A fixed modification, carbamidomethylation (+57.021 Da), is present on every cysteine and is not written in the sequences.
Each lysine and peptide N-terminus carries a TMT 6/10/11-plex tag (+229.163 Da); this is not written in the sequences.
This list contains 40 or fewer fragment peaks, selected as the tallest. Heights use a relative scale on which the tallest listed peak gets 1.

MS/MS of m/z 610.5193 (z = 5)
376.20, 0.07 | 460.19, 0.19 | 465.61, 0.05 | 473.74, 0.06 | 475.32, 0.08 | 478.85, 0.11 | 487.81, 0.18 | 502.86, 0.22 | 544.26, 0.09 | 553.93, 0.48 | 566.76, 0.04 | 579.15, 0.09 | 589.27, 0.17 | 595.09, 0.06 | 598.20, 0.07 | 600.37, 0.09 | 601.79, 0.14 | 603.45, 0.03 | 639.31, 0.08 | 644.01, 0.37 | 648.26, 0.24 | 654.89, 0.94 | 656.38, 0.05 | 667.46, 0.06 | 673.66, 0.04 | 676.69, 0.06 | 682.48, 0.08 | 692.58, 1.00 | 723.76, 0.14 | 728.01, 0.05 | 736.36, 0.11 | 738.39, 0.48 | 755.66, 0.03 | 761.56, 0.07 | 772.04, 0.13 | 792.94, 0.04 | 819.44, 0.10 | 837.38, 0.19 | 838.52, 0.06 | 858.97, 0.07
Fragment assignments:
692.58 y15(3+)
654.89 y14(3+)
738.39 y16(3+)
644.01 b14(3+)
502.86 y6(2+)
460.19 b2
837.38 b5
487.81 b6(2+)
589.27 b3
772.04 y17(3+)
736.36 b4 or y10(2+)
819.44 b5-H2O
544.26 b7(2+)
682.48 b15(3+)
475.32 y2
376.20 y1
838.52 b5+i
792.94 y11(2+)
Suggested sequence: DDEFTHLYTLIVRPDNTYEVK with a sodium ion in place of a proton (+21.982 Da) (unlocalised)
How sure: 0.90
Species: Homo sapiens

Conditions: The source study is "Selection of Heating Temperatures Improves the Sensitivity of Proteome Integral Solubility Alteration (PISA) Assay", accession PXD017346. The biological material was derived from Homo sapiens. The study evaluates how the choice of heating temperatures affects the sensitivity of the proteome integral solubility alteration (PISA) thermal shift assay. Human cell line lysate was treated with a ligand (here 10 mM NAD) or control, heated at selected temperatures (52 and 54 °C), and the soluble fractions were compared by TMT-based quantitative proteomics. Conditions of this sample: material: cell line lysate. Proteins were subjected to digestion with trypsin. Spectra were recorded on Orbitrap Fusion using CID fragmentation. Low-resolution MS/MS; allow 0.5 m/z on fragment masses.